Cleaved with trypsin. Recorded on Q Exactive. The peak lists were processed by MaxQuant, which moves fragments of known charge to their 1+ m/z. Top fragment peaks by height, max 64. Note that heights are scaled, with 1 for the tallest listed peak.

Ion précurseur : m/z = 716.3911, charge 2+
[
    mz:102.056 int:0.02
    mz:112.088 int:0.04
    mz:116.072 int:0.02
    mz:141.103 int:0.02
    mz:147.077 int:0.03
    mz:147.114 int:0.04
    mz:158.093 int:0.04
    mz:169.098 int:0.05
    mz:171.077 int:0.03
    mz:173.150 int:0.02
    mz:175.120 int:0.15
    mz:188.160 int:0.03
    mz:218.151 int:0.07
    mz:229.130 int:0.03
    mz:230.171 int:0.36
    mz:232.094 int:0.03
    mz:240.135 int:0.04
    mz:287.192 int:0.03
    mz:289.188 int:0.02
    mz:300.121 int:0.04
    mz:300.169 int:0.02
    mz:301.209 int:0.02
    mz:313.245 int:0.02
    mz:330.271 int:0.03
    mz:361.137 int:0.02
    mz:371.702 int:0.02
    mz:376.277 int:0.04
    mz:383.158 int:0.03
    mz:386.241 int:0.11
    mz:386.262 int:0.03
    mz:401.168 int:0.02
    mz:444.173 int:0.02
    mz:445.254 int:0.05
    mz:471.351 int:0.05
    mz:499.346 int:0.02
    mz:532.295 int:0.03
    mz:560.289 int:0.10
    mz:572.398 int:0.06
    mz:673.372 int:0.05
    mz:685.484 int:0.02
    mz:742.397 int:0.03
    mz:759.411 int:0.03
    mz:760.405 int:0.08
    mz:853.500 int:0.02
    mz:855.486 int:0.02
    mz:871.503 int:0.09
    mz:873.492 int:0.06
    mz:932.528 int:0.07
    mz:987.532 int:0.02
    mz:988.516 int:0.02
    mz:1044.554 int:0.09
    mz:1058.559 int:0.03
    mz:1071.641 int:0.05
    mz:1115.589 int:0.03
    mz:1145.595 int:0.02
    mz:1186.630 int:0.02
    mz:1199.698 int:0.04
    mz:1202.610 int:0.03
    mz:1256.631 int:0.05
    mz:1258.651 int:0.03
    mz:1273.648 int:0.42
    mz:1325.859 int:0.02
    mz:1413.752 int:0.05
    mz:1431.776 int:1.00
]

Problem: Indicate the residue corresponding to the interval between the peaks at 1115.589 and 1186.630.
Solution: The step is 71.041; alanine (A) has residue mass 71.037 and matches it.

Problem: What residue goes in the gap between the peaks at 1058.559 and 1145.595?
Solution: Spacing 87.036 -> serine (S), residue mass 87.032.

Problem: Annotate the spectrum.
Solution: 175.120 [y1], 445.254 [y5], 759.411 [y8], 1058.559 [y11], 1145.595 [y12], 287.192 [b1], 560.289 [b4], 673.372 [b5], 760.405 [b6], 873.492 [b7], 987.532 [b8], 1044.554 [b9], 1115.589 [b10], 1186.630 [b11], 158.093 [y1-NH3], 229.130 [y2-NH3], 300.169 [y3-NH3], 742.397 [b6-H2O], 855.486 [b7-H2O], 532.295 [a4], 1431.776 [p], 102.056 [imm. E], 112.088 [imm. R-NH3], 230.171 [cleaved tag]

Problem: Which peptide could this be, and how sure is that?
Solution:
  [TMT6plex]-GSGEISLNGAAAR: 0.99

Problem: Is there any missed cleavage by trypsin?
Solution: Missed cleavages: none.

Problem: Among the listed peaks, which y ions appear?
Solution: y1, y5, y8, y11 and y12.

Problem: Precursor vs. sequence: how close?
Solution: Theory gives m/z 716.3913; the error is then -0.3 ppm.